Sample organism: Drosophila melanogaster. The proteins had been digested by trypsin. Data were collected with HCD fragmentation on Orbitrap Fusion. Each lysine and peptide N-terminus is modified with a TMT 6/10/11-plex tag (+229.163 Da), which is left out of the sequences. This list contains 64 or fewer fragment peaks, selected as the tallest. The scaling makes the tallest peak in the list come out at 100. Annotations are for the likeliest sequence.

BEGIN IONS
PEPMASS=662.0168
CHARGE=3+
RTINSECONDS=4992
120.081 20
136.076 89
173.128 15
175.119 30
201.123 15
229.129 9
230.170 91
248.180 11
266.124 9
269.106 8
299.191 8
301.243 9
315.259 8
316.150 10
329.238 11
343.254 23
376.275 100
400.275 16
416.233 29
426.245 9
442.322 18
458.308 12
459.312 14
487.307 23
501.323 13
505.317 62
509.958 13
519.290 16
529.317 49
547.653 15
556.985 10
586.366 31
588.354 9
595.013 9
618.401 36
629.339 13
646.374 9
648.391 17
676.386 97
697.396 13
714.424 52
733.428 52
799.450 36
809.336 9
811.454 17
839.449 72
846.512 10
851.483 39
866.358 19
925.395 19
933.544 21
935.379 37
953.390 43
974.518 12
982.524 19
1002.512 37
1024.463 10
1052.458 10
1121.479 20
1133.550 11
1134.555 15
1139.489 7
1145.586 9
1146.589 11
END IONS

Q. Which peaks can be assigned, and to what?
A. 120.08 imm F | 136.08 imm Y | 175.12 y1+ | 229.13 y2-NH3+ | 230.17 intact tag | 266.12 int. HQ | 269.11 int. MH | 416.23 b2+ | 426.25 y7++ | 458.31 y4+ | 501.32 a3+ | 529.32 b3+ | 586.37 y5+ | 648.39 a4+ | 676.39 b4+ | 697.40 y6-NH3+ | 714.42 y6+ | 811.45 a5+ | 839.45 b5+ | 851.48 y7+ | 974.52 a6+ | 982.52 y8+ | 1002.51 b6+ | 1133.55 b7+ | 1134.56 b7+ isotope | 1145.59 y9+ | 1146.59 y9+ isotope

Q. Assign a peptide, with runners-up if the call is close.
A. GELFYYMHQQVIAR
Estimated probability: 99%
Runners-up: none in contention

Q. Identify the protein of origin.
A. Phenoloxidase 2 (PPO2, Q9V521), residues 231 to 244.

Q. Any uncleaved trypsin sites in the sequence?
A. Missed sites: 0.

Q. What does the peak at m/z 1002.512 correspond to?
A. The ion b6+ gives the peak at m/z 1002.512; it corresponds to the first 6 residues (GELFYY), charge 1+.